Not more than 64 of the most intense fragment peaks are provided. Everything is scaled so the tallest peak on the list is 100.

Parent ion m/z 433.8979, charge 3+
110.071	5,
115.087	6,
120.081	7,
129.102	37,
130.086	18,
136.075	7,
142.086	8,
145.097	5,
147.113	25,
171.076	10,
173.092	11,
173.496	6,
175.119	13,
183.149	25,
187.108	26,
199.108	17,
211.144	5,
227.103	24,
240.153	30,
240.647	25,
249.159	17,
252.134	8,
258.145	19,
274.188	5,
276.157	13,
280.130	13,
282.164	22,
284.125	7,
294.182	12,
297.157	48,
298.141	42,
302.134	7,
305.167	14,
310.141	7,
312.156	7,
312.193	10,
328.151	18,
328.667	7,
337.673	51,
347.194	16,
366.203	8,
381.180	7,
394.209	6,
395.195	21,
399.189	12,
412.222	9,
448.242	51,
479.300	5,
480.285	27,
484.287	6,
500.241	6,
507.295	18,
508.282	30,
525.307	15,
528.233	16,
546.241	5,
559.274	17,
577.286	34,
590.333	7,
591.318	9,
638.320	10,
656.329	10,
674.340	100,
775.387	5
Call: QK(cm)PITPETAEK
ID confidence: 0.75
Next best: another sequence or form (prob. 0.25)
Neutral mass: 1298.672 Da
Peak identities:
147.113 y1 +K
276.157 y2 +E
347.194 y3 +A
448.242 y4 +T
577.286 y5 +E
674.340 y6 +P
337.673 y6²⁺
775.387 y7 +T
412.222 b3 +QK(cm)P
525.307 b4 +I
129.102 y1-H2O
130.086 y1-NH3
258.145 y2-H2O
559.274 y5-H2O
656.329 y6-H2O
328.667 y6-H2O²⁺
297.157 b2-H2O
298.141 b2-NH3
394.209 b3-H2O
395.195 b3-NH3
507.295 b4-H2O
508.282 b4-NH3
305.167 b5-NH3²⁺
145.097 internal-TA-CO
173.092 internal-TA
183.149 internal-PI-CO
199.108 internal-TP
211.144 internal-PI
227.103 internal-PE
284.125 internal-ETA-H2O
294.182 internal-PIT-H2O
302.134 internal-ETA
310.141 internal-TPE-H2O
312.193 internal-PIT
328.151 internal-TPE
399.189 internal-PETA
528.233 internal-PETAE

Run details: Sampled organism(s): Homo sapiens. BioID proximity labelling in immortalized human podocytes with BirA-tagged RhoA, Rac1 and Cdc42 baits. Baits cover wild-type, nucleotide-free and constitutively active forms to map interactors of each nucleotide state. Sample conditions: material: immortalized podocytes, streptavidin pulldown; treatment: BioID bait Cdc42; genotype: wild type. The proteins were cleaved with trypsin. The mass spectrometer was Orbitrap Fusion.